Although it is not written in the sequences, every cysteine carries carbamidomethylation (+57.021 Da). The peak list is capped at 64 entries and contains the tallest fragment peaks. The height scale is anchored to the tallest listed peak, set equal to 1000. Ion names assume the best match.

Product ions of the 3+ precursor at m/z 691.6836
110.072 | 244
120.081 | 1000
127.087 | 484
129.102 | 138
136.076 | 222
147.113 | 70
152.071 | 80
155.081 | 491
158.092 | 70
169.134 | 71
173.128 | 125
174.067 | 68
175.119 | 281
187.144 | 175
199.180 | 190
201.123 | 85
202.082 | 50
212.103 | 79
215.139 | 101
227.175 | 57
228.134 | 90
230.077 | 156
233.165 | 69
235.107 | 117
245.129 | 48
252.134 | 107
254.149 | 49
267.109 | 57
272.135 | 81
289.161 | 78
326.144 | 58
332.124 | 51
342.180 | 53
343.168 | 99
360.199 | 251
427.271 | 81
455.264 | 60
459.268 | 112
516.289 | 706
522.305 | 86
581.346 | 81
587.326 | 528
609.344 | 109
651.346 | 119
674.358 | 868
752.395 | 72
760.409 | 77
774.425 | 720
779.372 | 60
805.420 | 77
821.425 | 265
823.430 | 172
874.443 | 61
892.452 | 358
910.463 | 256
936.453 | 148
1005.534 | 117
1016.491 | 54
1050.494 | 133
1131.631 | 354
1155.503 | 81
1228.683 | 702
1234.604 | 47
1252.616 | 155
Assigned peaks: 110.072: imm H, 120.081: imm F, 158.092: y1-NH3, 173.128: int. SI-CO, 175.119: y1, 187.144: a2, 201.123: int. SI, 202.082: int. ND-CO, 215.139: b2, 228.134: int. IN, 230.077: int. ND, 235.107: int. FS, 254.149: b3-H2O, 267.109: int. HE, 272.135: y2-NH3, 289.161: y2, 342.180: int. GVAN, 343.168: y3-NH3, 360.199: y3, 459.268: y4, 516.289: y5, 522.305: b5, 587.326: y6, 651.346: b6, 674.358: y7, 752.395: b7, 805.420: b8-H2O, 821.425: y8, 823.430: b8, 892.452: b9-H2O, 910.463: b9, 936.453: y9, 1005.534: b10-H2O, 1050.494: y10, 1234.604: b12-H2O, 1252.616: b12
Suggested sequence: LTGLHETASINDFSAGVANR
Confidence: 99%
Other contenders: none
Monoisotopic mass: 2072.0287 Da | Error: +0.1 ppm | Matched intensity: 61% | Backbone bonds with an ion: 16 of 19 | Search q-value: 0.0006

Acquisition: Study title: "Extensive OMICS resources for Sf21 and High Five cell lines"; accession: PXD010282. Species listed for the study: Spodoptera frugiperda and Trichoplusia ni. Enzyme: trypsin. These are deconvoluted peaks, so an ion of higher charge, the precursor included, can appear at its 1+ m/z.